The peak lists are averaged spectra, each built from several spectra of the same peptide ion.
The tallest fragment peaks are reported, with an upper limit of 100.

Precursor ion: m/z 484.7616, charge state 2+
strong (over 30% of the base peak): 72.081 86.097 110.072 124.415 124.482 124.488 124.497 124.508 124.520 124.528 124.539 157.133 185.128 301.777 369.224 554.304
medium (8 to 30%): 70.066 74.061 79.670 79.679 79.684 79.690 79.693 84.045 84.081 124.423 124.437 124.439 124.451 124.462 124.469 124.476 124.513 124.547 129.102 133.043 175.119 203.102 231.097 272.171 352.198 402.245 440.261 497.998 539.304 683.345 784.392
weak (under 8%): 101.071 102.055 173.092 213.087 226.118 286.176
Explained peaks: y1 +R = 175.119, y2 +P = 272.171, y3 +P = 369.224, y4 +A = 440.261, y5 +N = 554.304, y6 +E = 683.345, y7 +T = 784.392, b2 +LA = 185.128, b3 +T = 286.176, y3-NH3 = 352.198, a2 = 157.133, imm P = 70.066, imm T = 74.061, imm E-H2O = 84.045, imm L/I = 86.097, imm E = 102.055
Rank 1: LATENAPPR - 99%
Order not fixed by the main ion series: L1-A2

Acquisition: The biological material was derived from Escherichia coli. Fragmentation was carried out by HCD.